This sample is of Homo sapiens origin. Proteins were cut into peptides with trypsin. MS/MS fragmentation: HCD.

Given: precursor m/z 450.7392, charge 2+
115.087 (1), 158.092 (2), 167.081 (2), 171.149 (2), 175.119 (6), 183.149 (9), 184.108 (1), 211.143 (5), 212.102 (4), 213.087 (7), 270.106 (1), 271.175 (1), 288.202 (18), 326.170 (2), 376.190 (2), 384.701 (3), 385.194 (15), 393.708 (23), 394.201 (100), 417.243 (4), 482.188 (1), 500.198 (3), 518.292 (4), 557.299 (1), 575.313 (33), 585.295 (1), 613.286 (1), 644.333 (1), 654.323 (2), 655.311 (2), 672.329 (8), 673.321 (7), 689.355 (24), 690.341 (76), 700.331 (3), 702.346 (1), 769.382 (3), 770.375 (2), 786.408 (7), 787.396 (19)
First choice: LPN(+0.98)GTELR
ID confidence: 90%
Also possible: -
Mods: deamidation on N3
Calculated monoisotopic mass: 899.4712 Da
Precursor mass error: -8.2 ppm
Share of listed intensity explained: 78%
Cleavages seen: 7 of 7
Protein: DNA-3-methyladenine glycosylase (MPG, P29372)
Protein's organism: Homo sapiens
Measured neutral mass: 899.464 Da
Order not fixed by the main ion series: none
Assigned peaks: 175.119 y1; 288.202 y2; 417.243 y3; 518.292 y4; 575.313 y5; 690.341 y6; 787.396 y7; 394.201 y7(2+); 211.143 b2; 326.170 b3; 613.286 b6; 158.092 y1-NH3; 271.175 y2-NH3; 557.299 y5-H2O; 672.329 y6-H2O; 769.382 y7-H2O; 385.194 y7-H2O(2+); 183.149 a2; 213.087 internal PN(+0.98); 270.106 internal PN(+0.98)G; 500.198 internal PN(+0.98)GTE